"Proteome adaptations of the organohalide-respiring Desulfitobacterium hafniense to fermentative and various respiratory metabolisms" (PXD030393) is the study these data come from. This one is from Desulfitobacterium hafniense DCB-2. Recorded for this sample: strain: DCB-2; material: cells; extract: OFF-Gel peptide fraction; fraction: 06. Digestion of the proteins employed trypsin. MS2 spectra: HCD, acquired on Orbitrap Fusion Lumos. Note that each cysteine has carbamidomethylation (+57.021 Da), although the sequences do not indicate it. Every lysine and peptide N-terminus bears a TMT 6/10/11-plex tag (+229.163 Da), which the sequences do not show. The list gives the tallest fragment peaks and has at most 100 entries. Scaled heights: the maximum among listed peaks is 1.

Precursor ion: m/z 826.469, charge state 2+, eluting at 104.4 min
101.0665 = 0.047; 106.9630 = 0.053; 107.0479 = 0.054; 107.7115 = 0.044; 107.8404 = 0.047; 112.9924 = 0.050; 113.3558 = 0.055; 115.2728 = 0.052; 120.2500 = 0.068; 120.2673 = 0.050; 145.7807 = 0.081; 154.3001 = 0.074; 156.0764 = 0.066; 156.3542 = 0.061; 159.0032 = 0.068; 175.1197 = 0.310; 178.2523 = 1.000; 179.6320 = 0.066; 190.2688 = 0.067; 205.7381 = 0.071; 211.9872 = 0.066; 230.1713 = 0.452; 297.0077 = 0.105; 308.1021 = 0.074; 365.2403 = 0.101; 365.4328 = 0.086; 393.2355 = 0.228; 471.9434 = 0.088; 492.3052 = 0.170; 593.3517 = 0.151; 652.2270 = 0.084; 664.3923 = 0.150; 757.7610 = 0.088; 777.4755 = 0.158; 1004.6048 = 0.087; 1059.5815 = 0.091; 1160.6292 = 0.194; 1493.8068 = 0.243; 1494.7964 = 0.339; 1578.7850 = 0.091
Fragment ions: 175.1197 [y1], 1059.5815 [y11], 1160.6292 [y12], 393.2355 [b1], 492.3052 [b2], 593.3517 [b3], 664.3923 [b4], 777.4755 [b5], 1004.6048 [b8], 365.2403 [a1], 230.1713 [intact tag]
Peptide call: YVTALAGVASSLDR
Match confidence: 0.99
Alternative assignments: -
Calculated monoisotopic mass: 1650.9144 Da; Bond coverage: 7 of 13; Source protein: Adenylosuccinate lyase (Dhaf_1473, B8FP00); Residues: 222-235